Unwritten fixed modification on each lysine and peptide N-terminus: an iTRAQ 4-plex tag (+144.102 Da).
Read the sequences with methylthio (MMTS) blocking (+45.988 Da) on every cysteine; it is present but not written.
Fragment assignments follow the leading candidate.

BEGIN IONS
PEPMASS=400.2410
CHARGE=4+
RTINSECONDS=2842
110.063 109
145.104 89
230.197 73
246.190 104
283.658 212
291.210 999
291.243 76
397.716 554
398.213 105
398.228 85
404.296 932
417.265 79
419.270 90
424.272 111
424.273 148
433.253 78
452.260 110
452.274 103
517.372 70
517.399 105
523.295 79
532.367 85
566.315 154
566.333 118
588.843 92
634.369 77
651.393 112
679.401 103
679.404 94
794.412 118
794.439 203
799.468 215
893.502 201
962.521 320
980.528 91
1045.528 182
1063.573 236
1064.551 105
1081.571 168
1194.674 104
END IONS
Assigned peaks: 291.210 -> y1 +K; 404.296 -> y2 +I; 452.274 -> b3 +LGH; 566.315 -> b4 +N; 283.658 -> b4^2; 679.401 -> b5 +I; 794.439 -> b6 +D; 397.716 -> b6^2; 893.502 -> b7 +V; 980.528 -> b8 +S; 1081.571 -> b9 +T; 1194.674 -> b10 +L; 962.521 -> b8-18; 1063.573 -> b9-18; 1064.551 -> b9-17; 230.197 -> a1; 424.273 -> a3
Best hit: LGHNIDVSTLIK (confidence 99%)
Elemental formula: C66[13C]6H124N18[15N]2O20 | Explained intensity: 66% | Cleavages seen: 9 of 11 | Protein: Probable glutamate carboxypeptidase LAMP1 (LAMP1, Q7Y228) | Position in protein: 556-567 | Organism: Arabidopsis thaliana | Observed mass: 1596.935 Da

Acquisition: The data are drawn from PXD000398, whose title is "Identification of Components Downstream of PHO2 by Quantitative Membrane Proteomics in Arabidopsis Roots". The sample was prepared from Arabidopsis thaliana. Conditions of this sample: material: root; fraction: SCX fraction 48. The digest was prepared with trypsin. What were the spectra measured on? TripleTOF 5600.